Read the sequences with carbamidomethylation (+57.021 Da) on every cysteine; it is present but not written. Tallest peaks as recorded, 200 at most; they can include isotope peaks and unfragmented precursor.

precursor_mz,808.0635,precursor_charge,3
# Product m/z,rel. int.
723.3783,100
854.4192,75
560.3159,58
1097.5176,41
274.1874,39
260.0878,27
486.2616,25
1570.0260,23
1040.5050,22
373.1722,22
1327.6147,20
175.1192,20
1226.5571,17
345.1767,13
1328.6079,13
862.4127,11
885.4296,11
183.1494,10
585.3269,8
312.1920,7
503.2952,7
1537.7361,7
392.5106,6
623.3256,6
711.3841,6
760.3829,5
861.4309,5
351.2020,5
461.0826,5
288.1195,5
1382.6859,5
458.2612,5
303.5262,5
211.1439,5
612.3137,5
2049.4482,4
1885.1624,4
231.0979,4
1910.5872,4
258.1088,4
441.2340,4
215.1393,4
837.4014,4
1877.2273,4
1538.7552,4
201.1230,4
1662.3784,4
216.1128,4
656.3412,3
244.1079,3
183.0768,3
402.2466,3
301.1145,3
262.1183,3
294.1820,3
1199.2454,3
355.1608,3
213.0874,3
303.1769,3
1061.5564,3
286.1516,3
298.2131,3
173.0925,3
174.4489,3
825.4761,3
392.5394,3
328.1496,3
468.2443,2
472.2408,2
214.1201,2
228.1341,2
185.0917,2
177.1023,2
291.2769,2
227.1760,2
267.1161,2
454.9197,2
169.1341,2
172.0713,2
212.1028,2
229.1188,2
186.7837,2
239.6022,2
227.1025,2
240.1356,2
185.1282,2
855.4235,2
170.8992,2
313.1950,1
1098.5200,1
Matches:
- SGDIIVNGEPITEGWMYGTVQR: 99%
Elemental formula: C106H164N28O35S | Monoisotopic mass: 2421.1635 Da | Intensity explained: 76% | Observed mass: 2421.169 Da | Residues the ladder does not order: S1-D3, G8-E9, P10-I11
Peak assignments: 175.12: y1+, 303.18: y2+, 402.25: y3+, 503.30: y4+, 560.32: y5+, 723.38: y6+, 854.42: y7+, 1040.51: y8+, 1097.52: y9+, 1226.56: y10+, 1327.61: y11+, 1537.74: y13+, 862.41: y15++, 260.09: b3+, 373.17: b4+, 486.26: b5+, 585.33: b6+, 885.43: b9+, 1382.69: b14+, 286.15: y2-NH3+, 837.40: y7-NH3+, 760.38: y13-H2O++, 355.16: b4-H2O+, 468.24: b5-H2O+, 345.18: a4+, 458.26: a5+, 172.07: int(NG), 183.15: int(PI-CO), 201.12: int(TV), 211.14: int(PI), 213.09: int(TE-H2O), 214.12: int(VN), 215.14: int(IT), 216.11: int(GW-CO), 227.10: int(EP), 227.18: int(II), 228.13: int(VQ), 229.12: int(DI), 231.10: int(TE), 244.11: int(GW), 288.12: int(TEG), 294.18: int(PIT-H2O), 301.11: int(NGE), 312.19: int(PIT), 441.23: int(EPIT), 313.20: int(PIT) isotope, 855.42: y7+ isotope, 1098.52: y9+ isotope, 1328.61: y11+ isotope

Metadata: Sample organism: Schistosoma mansoni. The sample: material: esophageal fragment; time: adult, 45 days after mouse infection. Protease: trypsin.